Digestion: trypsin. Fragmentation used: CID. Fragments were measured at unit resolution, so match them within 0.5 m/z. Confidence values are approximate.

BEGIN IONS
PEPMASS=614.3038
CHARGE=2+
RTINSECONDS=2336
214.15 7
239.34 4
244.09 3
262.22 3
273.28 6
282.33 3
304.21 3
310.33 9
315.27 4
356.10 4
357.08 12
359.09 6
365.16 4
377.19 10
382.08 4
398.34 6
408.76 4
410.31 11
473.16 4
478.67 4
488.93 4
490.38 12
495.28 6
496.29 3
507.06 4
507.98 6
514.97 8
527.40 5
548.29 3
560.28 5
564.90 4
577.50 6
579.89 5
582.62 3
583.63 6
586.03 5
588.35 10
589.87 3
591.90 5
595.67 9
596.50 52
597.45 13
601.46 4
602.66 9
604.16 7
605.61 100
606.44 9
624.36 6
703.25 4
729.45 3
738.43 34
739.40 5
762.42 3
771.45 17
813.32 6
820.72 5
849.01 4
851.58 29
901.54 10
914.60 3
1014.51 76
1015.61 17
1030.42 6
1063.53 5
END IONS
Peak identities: 310.33: y2; 495.28: y4; 624.36: y5; 738.43: y6; 851.58: y7; 1014.51: y8; 564.90: y9(2+); 214.15: b2; 377.19: b3; 490.38: b4; 901.54: b8-NH3; 1063.53: b9-H2O; 605.61: p-H2O(2+); 739.40: y6 13C; 1015.61: y8 13C
Peptide call: VNYLNENAYK [confident, 99%]
Chemical formula: C55H82N14O18; Calculated monoisotopic mass: 1226.5932 Da; Matched intensity: 51%; Cleavages seen: 7 of 9; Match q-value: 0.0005; Residues whose order the peaks leave open: N7-A8, Y9-K10